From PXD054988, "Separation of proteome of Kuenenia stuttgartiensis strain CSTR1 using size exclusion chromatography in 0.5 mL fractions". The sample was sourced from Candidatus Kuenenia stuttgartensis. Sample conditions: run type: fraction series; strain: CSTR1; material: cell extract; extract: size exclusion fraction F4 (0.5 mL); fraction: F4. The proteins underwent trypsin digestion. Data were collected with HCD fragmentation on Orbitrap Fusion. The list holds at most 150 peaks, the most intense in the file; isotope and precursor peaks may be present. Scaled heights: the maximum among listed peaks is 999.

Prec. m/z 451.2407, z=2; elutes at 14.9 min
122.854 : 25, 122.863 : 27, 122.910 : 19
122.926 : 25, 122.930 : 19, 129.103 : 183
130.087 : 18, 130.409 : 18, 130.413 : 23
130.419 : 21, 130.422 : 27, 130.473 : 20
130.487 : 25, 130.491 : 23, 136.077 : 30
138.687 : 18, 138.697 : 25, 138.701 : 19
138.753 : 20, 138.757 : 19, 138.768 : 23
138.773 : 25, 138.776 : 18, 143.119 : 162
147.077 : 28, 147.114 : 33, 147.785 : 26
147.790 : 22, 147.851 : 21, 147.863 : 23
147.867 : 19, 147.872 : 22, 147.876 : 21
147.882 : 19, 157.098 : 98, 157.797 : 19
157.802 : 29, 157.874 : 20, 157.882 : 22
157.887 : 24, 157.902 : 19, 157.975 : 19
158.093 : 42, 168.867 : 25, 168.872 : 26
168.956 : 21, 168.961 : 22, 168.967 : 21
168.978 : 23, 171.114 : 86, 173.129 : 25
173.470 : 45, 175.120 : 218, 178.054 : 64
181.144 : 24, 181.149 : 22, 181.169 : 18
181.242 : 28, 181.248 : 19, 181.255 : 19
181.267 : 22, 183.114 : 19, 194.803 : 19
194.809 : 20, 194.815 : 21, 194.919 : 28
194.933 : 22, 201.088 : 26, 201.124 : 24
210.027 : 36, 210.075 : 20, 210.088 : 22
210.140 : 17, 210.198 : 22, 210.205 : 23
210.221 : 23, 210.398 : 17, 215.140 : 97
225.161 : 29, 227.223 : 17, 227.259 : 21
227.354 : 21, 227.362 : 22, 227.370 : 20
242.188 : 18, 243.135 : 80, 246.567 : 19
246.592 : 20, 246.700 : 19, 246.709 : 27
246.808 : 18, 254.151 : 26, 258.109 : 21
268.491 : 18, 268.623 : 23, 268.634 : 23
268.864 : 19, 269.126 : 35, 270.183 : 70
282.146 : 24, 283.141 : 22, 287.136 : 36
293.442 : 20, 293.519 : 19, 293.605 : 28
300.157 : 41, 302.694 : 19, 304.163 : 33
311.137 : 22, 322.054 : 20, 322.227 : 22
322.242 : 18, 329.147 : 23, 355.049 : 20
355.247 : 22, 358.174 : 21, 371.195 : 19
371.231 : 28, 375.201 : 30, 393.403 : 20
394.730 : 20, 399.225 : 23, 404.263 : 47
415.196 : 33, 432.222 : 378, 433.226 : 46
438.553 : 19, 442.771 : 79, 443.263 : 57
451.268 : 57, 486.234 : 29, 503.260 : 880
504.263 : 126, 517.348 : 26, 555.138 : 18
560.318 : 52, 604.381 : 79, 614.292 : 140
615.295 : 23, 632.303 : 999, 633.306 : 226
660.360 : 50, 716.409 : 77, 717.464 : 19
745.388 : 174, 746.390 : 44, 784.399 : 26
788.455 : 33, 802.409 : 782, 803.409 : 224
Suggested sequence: VGIEAGAER
Posterior probability: 0.99
Also possible: none close
Modifications: none
Monoisotopic mass: 900.4665 Da
Intensity explained: 66%
Cleavages seen: 8 of 8
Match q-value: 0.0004
Identified fragments: 129.103: a2 | 143.119: internal-GI-CO | 157.098: b2 | 158.093: y1-NH3 | 171.114: internal-GI | 175.120: y1 | 201.088: internal-EA | 215.140: internal-IE-CO | 242.188: a3 | 243.135: internal-IE | 258.109: internal-EAG | 270.183: b3 | 282.146: internal-GIE-H2O | 287.136: y2-NH3 | 300.157: internal-GIE | 304.163: y2 | 329.147: internal-EAGA | 358.174: y3-NH3 | 371.195: internal-GIEA | 371.231: a4 | 375.201: y3 | 399.225: b4 | 415.196: y4-NH3 | 432.222: y4 | 433.226: y4 iso1 | 486.234: y5-NH3 | 503.260: y5 | 504.263: y5 iso1 | 614.292: y6-H2O | 615.295: y6-H2O iso1 | 632.303: y6 | 633.306: y6 iso1 | 745.388: y7 | 746.390: y7 iso1 | 784.399: y8-H2O | 802.409: y8 | 803.409: y8 iso1
Likely co-fragmented peptide: QGISITKR, charge 2, m/z 451.77; its peaks: 404.263: y3 | 517.348: y4 | 604.381: y5 | 717.464: y6